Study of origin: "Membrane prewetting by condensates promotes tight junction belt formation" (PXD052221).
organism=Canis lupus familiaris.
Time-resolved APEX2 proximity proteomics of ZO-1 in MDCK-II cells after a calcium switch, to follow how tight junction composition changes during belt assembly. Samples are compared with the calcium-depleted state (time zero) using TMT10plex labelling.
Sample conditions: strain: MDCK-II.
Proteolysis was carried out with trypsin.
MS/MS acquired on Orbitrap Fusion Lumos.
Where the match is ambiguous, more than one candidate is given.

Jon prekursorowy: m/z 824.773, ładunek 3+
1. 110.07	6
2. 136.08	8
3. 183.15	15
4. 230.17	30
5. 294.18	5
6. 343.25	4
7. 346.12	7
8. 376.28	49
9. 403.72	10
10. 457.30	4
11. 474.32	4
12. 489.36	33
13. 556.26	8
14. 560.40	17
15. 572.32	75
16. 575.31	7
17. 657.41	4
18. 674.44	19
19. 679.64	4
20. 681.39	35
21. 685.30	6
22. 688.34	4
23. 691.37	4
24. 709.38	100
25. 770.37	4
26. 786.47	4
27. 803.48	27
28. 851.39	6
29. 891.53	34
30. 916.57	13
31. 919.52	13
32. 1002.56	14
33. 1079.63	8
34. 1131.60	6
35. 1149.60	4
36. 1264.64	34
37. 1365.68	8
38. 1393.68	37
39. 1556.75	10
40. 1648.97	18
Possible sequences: {"[TMT6plex]-LNDHPITEDEYLENALK[TMT6plex]": "almost certain, 99%"}
Modified residues: a TMT 6/10/11-plex tag on the N-terminus and a TMT 6/10/11-plex tag on K17; Calculated mass: 2471.2950 Da; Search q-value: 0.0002; Stretches of unproven order: T7-E8
Explained peaks:
ion	m/z
b4+	709.38
b3+	572.32
y1+	376.28
b10+	1393.68
a4+	681.39
a6+	891.53
b9+	1264.64
y2+	489.36
cleaved tag	230.17
y5+	803.48
y4+	674.44
y3+	560.40
b7-H2O+	1002.56
b6+	919.52
y6+	916.57
b11+	1556.75
b5++	403.72
a10+	1365.68
int. PITED	556.26
y7+	1079.63
imm(Y)	136.08
b8++	575.31
int. TED	346.12
int. PITEDE	685.30
b8-H2O+	1131.60
imm(H)	110.07
b10-H2O++	688.34
b2+	457.30
b1+	343.25
b11-NH3++	770.37
b4-H2O+	691.37
y4-NH3+	657.41
b8+	1149.60